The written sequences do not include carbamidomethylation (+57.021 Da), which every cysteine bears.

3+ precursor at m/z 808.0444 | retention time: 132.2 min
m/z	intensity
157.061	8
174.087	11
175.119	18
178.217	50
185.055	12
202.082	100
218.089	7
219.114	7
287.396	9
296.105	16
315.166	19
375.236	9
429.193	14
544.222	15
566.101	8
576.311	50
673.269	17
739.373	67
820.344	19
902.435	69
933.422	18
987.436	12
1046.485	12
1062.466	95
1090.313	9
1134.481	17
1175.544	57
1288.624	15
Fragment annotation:
- 174.087: a2
- 175.119: y1
- 185.055: b2-NH3
- 202.082: b2
- 315.166: b3
- 375.236: y3
- 544.222: PTTED internal
- 576.311: y5
- 673.269: PTTEDE internal
- 739.373: y6
- 902.435: y7
- 987.436: b9
- 1062.466: y8
- 1134.481: b10
- 1175.544: y9
- 1288.624: y10
Proposed sequence: SNIPTTEDEFLLCYYSNSLR
ID confidence: high, 99%
PTMs: only the fixed ones
Theoretical neutral mass: 2421.1158 Da
Precursor mass error: -1.8 ppm
Cleavages seen: 11 of 19
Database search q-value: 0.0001

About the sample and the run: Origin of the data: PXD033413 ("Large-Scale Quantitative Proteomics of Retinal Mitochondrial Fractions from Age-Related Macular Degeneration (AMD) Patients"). Origin (species): Homo sapiens. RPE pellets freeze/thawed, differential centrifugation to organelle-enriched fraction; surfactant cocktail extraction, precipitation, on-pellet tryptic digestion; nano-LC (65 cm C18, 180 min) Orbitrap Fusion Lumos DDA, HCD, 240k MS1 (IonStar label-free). The sample: material: retinal pigment epithelium, organelle-enriched fraction; clinical group: early AMD (Minnesota Grading System stage 2). The peptides come from proteins digested with trypsin. These spectra were measured on Orbitrap Fusion Lumos.